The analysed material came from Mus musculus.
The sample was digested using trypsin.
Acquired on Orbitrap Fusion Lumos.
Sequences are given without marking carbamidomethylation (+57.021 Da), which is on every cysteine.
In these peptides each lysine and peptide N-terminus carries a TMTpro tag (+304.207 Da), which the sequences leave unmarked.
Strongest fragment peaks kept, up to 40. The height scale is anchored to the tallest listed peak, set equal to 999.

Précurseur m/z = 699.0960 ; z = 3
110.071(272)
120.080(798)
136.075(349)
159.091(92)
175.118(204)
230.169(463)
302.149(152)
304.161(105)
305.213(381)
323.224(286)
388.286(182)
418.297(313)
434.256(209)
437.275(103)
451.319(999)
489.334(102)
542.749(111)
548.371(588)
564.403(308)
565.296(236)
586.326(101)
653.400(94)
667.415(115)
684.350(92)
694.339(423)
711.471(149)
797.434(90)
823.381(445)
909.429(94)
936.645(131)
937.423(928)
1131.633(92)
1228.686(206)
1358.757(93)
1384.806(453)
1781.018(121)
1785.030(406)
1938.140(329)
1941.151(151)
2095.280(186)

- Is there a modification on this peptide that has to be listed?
  Negative.

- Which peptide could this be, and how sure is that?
  KGGIFSADFLK
Confidence: almost certain

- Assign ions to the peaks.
  immonium F (120.080); whole tag (305.213); y1 (451.319); y2 (564.403); y3 (711.471); y7 (1131.633); y10 (1358.757); b8 (1384.806); parent (2095.280)

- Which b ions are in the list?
  b8.

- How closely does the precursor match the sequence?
  Compared with the calculated m/z (699.0959), the error amounts to +0.1 ppm.